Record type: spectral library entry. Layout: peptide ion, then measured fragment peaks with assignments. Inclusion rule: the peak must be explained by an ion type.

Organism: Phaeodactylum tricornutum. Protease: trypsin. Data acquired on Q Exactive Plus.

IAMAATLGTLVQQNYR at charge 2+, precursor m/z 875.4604
136.075 45 imm(Y)
157.133 14 a2
175.118 22 y1
185.128 28 b2
274.121 19 int(AMA)
316.168 17 b3
345.158 13 int(AMAA)
387.204 9 b4
541.276 16 b6-H2O
580.281 13 y4
708.340 22 y5
807.409 30 y6
920.495 16 y7
1021.543 19 y8
1060.549 9 y9-H2O
1078.561 100 y9
1191.647 33 y10
1292.692 38 y11
1363.728 23 y12
1434.767 8 y13
Confidence: 90%

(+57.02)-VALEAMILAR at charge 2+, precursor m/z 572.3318
84.045 2 imm(E-H2O)
86.097 34 imm(L/I)
102.055 3 imm(E)
129.102 100 a1
157.134 2 int(AL-CO)
158.092 1 y1-NH3
175.119 12 y1
185.128 2 int(AL)
200.139 59 a2
215.139 3 int(LE-CO)
227.175 1 int(IL)
228.134 41 b2
243.134 4 int(LE)
246.156 4 y2
314.170 5 int(ALE)
316.168 2 int(AMI)
332.126 2 int(EAM)
341.218 4 b3
342.215 2 y3-NH3
359.240 3 y3
445.211 3 int(LEAM)
452.247 2 b4-H2O
470.261 2 b4
472.324 4 y4
541.298 2 b5
603.363 8 y5
674.401 21 y6
803.442 26 y7
916.527 45 y8
987.564 21 y9
Confidence: 85%